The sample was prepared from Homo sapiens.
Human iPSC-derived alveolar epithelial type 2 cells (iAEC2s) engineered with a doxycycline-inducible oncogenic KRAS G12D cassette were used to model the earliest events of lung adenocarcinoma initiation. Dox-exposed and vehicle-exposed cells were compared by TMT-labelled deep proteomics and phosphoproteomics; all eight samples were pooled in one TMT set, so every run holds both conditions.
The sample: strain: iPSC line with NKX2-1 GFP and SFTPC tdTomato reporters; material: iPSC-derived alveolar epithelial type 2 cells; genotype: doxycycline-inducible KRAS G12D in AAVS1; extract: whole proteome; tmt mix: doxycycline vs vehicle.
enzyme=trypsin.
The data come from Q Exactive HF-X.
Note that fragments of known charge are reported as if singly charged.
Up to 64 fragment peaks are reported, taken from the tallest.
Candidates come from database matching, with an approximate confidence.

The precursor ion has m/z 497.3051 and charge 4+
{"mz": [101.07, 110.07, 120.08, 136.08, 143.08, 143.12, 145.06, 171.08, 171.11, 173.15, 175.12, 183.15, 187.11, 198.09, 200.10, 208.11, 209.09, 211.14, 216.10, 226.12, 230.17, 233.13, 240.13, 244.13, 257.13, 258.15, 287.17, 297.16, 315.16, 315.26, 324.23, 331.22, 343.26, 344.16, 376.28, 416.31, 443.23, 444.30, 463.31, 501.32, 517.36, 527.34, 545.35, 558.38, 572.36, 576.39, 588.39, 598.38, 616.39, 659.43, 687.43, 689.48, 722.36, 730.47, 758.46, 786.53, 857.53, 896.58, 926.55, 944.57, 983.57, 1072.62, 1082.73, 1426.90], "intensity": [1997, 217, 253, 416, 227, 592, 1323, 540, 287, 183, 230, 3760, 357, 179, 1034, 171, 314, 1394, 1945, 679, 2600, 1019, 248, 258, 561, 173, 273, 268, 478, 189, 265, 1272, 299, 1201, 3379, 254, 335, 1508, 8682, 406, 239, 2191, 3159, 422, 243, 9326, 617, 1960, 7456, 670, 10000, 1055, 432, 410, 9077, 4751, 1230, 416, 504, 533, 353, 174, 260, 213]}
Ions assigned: 376.28: y1 +K(tmt) | 463.31: y2 +S | 576.39: y3 +L | 689.48: y4 +I | 786.53: y5 +P | 331.22: b1 +(tmt)-T | 444.30: b2 +L | 545.35: b3 +T | 616.39: b4 +A | 687.43: b5 +A | 758.46: b6 +A | 857.53: b7 +V | 944.57: b8 +S | 1072.62: b10 +GA | 558.38: y3-H2O | 896.58: y6-H2O | 527.34: b3-H2O | 598.38: b4-H2O | 926.55: b8-H2O | 983.57: b9-H2O | 416.31: a2 | 517.36: a3 | 588.39: a4 | 659.43: a5 | 730.47: a6 | 143.08: int(AA) | 143.12: int(AV-CO) | 145.06: int(SG) | 171.11: int(AV) | 183.15: int(PI-CO) | 187.11: int(VS) | 198.09: int(SGA-H2O) | 200.10: int(AQ) | 211.14: int(PI) | 216.10: int(SGA) | 226.12: int(QP) | 240.13: int(AVS-H2O) | 244.13: int(TAA) | 257.13: int(GAQ) | 258.15: int(AVS) | 297.16: int(AQP) | 315.16: int(TAAA) | 324.23: int(PIL) | 344.16: int(SGAQ) | 101.07: immonium Q | 230.17: whole tag
Candidate: (tmt)-TLTAAAVSGAQPILSK(tmt)
Match confidence: confident, 99%
Matched intensity: 94%; Bonds covered: 14 of 15; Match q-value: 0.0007; Source protein: Perilipin-3 (PLIN3, O60664); Location: 69-84; Protein's organism: Homo sapiens; Observed mass: 1985.191 Da; Residues the ladder does not order: G9-A10